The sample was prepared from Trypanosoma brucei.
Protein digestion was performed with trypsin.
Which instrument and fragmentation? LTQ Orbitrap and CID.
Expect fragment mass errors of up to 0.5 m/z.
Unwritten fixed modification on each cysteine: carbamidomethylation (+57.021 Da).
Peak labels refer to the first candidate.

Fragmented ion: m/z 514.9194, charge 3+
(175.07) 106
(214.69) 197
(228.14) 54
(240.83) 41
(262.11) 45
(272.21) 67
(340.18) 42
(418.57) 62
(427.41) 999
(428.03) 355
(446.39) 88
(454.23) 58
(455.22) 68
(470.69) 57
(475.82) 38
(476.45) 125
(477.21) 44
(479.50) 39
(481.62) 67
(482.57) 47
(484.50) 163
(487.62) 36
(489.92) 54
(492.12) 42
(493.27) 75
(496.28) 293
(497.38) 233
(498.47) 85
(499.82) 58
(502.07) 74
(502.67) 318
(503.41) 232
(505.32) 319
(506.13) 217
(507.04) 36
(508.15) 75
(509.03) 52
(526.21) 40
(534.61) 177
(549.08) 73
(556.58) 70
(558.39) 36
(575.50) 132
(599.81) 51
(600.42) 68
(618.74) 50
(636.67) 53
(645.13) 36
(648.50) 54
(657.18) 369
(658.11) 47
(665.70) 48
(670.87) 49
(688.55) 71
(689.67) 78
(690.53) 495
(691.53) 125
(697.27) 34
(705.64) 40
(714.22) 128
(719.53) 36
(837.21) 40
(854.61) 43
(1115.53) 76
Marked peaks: 175.07 (y1+ +R); 214.69 (y3++ +RP); 427.41 (y6++ +FYD); 534.61 (y8++ +VD); 665.70 (y10++ +FD); 496.28 (y11+++ +R); 476.45 (b4+); 575.50 (b5+ +V); 690.53 (b6+ +D); 1115.53 (b9+ +FYD); 688.55 (y5-H2O+); 691.53 (b6+ isotope)
Shortlist:
1) GRFDVDFYDRPR (0.99)
Precursor error: -0.7 ppm | Share of listed intensity explained: 38% | Cleavages seen: 7 of 11 | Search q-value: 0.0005 | Neutral mass: 1541.736 Da